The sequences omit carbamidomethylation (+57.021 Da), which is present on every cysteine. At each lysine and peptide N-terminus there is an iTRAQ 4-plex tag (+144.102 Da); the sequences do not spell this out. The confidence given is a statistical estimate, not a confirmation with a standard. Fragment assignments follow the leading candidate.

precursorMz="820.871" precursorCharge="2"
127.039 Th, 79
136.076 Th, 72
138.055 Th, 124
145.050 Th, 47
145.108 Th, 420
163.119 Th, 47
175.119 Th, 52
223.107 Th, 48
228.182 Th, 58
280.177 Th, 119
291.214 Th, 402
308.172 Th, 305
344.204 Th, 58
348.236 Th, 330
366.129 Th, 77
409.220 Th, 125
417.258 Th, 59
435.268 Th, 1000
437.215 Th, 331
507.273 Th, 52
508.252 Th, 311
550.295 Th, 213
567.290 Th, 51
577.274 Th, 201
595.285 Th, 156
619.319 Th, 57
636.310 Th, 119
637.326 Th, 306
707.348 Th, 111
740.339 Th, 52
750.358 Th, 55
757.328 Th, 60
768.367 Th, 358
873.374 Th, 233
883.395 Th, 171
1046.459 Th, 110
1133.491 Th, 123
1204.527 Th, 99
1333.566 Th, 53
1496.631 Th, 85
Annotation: imm. Y = 136.08, cleaved tag = 145.11, a1 = 280.18, y1 = 291.21, b1 = 308.17, y2 = 348.24, int SYD = 366.13, a2 = 409.22, y3-18 = 417.26, y3 = 435.27, b2 = 437.22, b3 = 508.25, y4 = 550.30, a4 = 567.29, b4-18 = 577.27, b4 = 595.29, y5-18 = 619.32, y5 = 637.33, b5-18 = 740.34, y6-18 = 750.36, y6 = 768.37, b6 = 873.37, y7 = 883.40, y8 = 1046.46, y9 = 1133.49, y10 = 1204.53, y11 = 1333.57
Likeliest peptide: YEASYDMSDSGK
ID confidence: 99%
Close rivals: none
Modified residues: only the fixed ones
Bond coverage: 11 of 11
Protein match: ATP-dependent 6-phosphofructokinase, platelet type (Pfkp, Q9WUA3)

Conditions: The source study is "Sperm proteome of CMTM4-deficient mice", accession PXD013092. Organism of origin: Mus musculus. Recorded for this sample: material: sperm; itraq mix: Cmtm4 knockout and wild type. Proteolytic enzyme: trypsin. Instrument | Q Exactive.